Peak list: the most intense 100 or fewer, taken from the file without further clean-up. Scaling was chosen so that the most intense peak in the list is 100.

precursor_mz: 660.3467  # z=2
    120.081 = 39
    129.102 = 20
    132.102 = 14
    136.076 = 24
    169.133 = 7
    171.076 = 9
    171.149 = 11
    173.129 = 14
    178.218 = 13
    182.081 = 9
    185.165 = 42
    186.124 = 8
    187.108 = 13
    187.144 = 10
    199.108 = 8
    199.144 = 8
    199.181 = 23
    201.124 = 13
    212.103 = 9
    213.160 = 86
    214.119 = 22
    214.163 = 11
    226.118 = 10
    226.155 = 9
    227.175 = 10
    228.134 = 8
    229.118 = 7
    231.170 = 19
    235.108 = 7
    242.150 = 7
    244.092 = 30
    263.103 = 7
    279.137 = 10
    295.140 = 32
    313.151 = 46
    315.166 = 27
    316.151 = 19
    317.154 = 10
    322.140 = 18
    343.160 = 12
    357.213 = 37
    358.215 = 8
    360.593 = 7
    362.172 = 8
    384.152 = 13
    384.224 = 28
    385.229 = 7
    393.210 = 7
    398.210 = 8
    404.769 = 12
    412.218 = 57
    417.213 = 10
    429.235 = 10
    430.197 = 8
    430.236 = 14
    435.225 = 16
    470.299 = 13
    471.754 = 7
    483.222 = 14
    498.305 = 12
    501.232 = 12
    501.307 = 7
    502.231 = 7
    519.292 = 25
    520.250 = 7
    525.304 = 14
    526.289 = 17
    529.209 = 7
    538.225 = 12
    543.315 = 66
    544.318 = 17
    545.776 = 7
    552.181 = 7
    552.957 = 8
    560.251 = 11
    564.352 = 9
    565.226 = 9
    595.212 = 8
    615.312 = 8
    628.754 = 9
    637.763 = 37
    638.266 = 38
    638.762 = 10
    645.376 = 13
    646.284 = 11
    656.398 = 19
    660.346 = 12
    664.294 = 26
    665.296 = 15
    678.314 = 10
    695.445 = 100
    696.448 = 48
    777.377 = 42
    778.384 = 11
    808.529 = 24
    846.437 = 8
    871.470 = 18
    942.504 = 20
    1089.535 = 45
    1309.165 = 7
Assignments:
mz,ion
132.102,y1 +I
231.170,y2 +V
543.315,y5 +PTN
656.398,y6 +I
244.092,b3 +AGD
343.160,b4 +V
430.197,b5 +S
501.232,b6 +A
664.294,b7 +Y
777.377,b8 +I
1089.535,b11 +PTN
213.160,y2-18
429.235,y4-17
525.304,y5-18
526.289,y5-17
483.222,b6-18
646.284,b7-18
315.166,a4
660.346,parent^2
295.140,int PTN-18
313.151,int PTN
322.140,int SAY
412.218,int PTNV
435.225,int SAYI
136.076,imm(Y)
214.163,y2-18 iso1
502.231,b6 iso1
544.318,y5 iso1
665.296,b7 iso1
778.384,b8 iso1
Top candidate: AGDVSAYIPTNVI (secure, 99%)
PTMs: none
Molecular formula: C59H94N14O20
Monoisotopic mass: 1318.6769 Da
Explained intensity: 42%
Backbone bonds with an ion: 8 of 12
Taxon: Homo sapiens

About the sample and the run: This sample is of Homo sapiens origin. The experiment did not involve protease digestion of the sample. Peptides were fragmented with HCD and the spectra were recorded on Orbitrap Fusion Lumos.